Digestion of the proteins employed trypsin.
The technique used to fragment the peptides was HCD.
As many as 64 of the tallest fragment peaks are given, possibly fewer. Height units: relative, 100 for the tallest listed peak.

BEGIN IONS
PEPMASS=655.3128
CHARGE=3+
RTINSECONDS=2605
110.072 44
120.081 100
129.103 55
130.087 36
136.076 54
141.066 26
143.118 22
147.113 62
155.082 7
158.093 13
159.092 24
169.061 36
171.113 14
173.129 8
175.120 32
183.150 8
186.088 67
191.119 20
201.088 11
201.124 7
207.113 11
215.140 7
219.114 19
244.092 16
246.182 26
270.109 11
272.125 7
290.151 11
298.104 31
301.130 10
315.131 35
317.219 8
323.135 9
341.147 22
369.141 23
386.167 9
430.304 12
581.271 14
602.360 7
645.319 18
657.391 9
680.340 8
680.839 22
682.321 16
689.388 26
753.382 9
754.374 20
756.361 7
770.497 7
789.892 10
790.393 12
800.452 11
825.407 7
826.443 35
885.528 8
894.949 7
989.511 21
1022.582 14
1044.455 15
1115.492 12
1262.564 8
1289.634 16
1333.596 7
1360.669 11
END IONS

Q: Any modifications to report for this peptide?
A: No.

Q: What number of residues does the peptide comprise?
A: It has 19 residues.

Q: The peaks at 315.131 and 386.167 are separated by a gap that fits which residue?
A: Observed difference: 71.036. Matching residue: alanine (A). Residue mass: 71.037.

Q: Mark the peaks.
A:
147.11 → y1 +K
246.18 → y2 +V
317.22 → y3 +A
430.30 → y4 +L
689.39 → y7 +SGD
826.44 → y8 +H
989.51 → y9 +Y
1289.63 → y12 +GGW
645.32 → y12²⁺
1360.67 → y13 +A
680.84 → y13²⁺
754.37 → y14²⁺ +F
789.89 → y15²⁺ +A
825.41 → y16²⁺ +A
186.09 → b2 +AN
315.13 → b3 +E
386.17 → b4 +A
129.10 → y1-H2O
130.09 → y1-NH3
169.06 → b2-NH3
298.10 → b3-NH3
369.14 → b4-NH3
158.09 → a2
143.12 → internal AV-CO
171.11 → internal AV
191.12 → internal AF-CO
201.09 → internal EA
219.11 → internal AF
244.09 → internal NE
272.13 → internal EAA
290.15 → internal AAF
301.13 → internal YH
110.07 → imm H
120.08 → imm F
136.08 → imm Y
159.09 → imm W
790.39 → y15²⁺+i

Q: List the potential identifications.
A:
- ANEAAFAGGWYHSGDLAVK (confidence 99%)